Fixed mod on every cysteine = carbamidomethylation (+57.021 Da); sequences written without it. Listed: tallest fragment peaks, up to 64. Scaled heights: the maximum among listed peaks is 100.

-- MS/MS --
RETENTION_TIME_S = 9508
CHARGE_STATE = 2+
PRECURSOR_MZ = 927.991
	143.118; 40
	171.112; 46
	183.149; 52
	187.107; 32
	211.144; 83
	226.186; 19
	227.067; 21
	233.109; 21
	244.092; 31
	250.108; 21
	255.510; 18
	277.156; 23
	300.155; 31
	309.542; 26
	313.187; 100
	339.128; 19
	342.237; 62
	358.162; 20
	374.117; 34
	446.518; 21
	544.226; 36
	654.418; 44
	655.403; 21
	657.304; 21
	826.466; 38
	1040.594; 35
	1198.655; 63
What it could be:
#1 AVEEDISATLGDPSKPLL (0.90)
Chemical formula: C81H135N19O30; Calculated monoisotopic mass: 1853.9622 Da; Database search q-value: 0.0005; Protein: pyruvate, phosphate dikinase (LOC112282274, A0A2K1KKP9)
Ion assignments: internal-PSK = 313.187, internal-PL = 211.144, y12 = 1198.655, y3 = 342.237, internal-PL-CO = 183.149, b2 = 171.112, y6 = 654.418, a2 = 143.118, y8 = 826.466, b5 = 544.226, y10 = 1040.594, internal-EED = 374.117, b3 = 300.155, b6 = 657.304, internal-VEE = 358.162

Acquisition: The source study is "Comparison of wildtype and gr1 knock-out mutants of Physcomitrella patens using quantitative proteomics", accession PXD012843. Sample origin: Physcomitrium patens. Sample details: material: protonema; treatment: low light; mixed genotypes: wild type background (plastid roGFP2 sensor line) and gr1 knockout. Protein digestion was performed with trypsin. Note that the data were acquired on Q Exactive with HCD fragmentation.